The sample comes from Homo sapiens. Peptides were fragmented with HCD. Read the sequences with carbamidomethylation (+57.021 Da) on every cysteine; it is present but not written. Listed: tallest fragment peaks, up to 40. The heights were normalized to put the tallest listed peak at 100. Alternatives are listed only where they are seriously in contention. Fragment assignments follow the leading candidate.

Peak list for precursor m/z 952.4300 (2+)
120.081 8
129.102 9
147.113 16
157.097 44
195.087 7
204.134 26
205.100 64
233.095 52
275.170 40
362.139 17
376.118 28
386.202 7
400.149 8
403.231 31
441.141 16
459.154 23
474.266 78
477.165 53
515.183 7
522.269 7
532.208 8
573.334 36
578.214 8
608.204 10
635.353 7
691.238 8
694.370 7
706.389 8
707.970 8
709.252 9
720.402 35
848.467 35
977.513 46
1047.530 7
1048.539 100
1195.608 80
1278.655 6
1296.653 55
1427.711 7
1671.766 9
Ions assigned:
120.081  imm F
129.102  y1-H2O+
147.113  y1+
204.134  y2+
205.100  a2+
233.095  b2+
275.170  y3+
362.139  b3+
376.118  int. MED
386.202  y4-NH3+
403.231  y4+
459.154  b4-H2O+
474.266  y5+
477.165  b4+
573.334  y6+
608.204  b5+
691.238  b6-H2O+
709.252  b6+
720.402  y7+
848.467  y8+
1048.539  y10+
1195.608  y11+
1278.655  y12-H2O+
1296.653  y12+
1671.766  y15+
Leading candidate: TMEDMTFAEQFVAQAGK (99%)
Theoretical neutral mass: 1902.8492 Da
Precursor mass error: -2.0 ppm
Explained intensity: 81%
Protein: 11-beta-hydroxysteroid dehydrogenase 1 (HSD11B1, P28845)
Position in protein: 92-108
Measured neutral mass: 1902.845 Da